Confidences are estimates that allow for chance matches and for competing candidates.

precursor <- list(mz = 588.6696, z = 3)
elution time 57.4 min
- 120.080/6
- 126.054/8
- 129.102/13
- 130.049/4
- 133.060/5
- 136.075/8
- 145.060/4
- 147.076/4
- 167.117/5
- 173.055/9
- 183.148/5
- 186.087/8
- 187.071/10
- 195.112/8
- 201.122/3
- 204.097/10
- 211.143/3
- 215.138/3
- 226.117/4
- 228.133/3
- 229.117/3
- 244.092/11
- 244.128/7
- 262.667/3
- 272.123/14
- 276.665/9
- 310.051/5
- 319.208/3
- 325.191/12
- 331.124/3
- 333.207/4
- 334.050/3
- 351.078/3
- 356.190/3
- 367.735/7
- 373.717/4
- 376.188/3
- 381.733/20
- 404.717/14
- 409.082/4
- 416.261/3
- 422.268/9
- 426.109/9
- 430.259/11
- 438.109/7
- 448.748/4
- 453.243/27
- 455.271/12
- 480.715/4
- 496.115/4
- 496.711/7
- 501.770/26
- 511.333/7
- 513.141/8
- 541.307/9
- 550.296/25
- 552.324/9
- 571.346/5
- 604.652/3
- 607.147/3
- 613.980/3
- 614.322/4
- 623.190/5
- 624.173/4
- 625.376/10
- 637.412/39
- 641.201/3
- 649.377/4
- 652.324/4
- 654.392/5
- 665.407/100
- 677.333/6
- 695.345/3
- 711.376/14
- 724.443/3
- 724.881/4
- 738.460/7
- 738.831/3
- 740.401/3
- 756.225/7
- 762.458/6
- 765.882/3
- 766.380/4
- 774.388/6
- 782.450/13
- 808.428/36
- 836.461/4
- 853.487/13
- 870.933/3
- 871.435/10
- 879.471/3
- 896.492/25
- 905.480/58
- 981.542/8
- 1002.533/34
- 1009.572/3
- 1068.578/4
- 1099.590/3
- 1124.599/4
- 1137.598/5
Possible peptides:
1) ARNLPLPPPPPPRGGDL - 99%
Mods: none
Molecular formula: C80H130N24O21
Theoretical neutral mass: 1762.9842 Da
Precursor mass error: +1.5 ppm
Matched intensity: 54%
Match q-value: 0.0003
Protein: Heterogeneous nuclear ribonucleoprotein K (HNRNPK, P61978)
Organism: Homo sapiens
Observed mass: 1762.987 Da
Interpreted peaks:
mz,ion
614.322,y(6)
711.376,y(7)
356.190,y(7)²⁺
808.428,y(8)
404.717,y(8)²⁺
905.480,y(9)
453.243,y(9)²⁺
1002.533,y(10)
501.770,y(10)²⁺
1099.590,y(11)
550.296,y(11)²⁺
455.271,b(4)
552.324,b(5)
276.665,b(5)²⁺
665.407,b(6)
333.207,b(6)²⁺
762.458,b(7)
381.733,b(7)²⁺
430.259,b(8)²⁺
229.117,y(2)-H2O
637.412,a(6)
145.060,int. GD-CO
167.117,int. PP-CO
173.055,int. GD
183.148,int. LP-CO
195.112,int. PP
211.143,int. LP
228.133,int. NL

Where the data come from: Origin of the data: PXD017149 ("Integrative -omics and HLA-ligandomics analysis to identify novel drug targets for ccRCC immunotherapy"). Sampled organism(s): Homo sapiens. Sample details: material: tumor tissue; clinical group: clear cell renal cell carcinoma; extract: HLA class II peptides (Tü39 and L243 immunoprecipitation). Enzyme field: none; sample not digested. Fragment spectra were generated by HCD and measured on LTQ Orbitrap.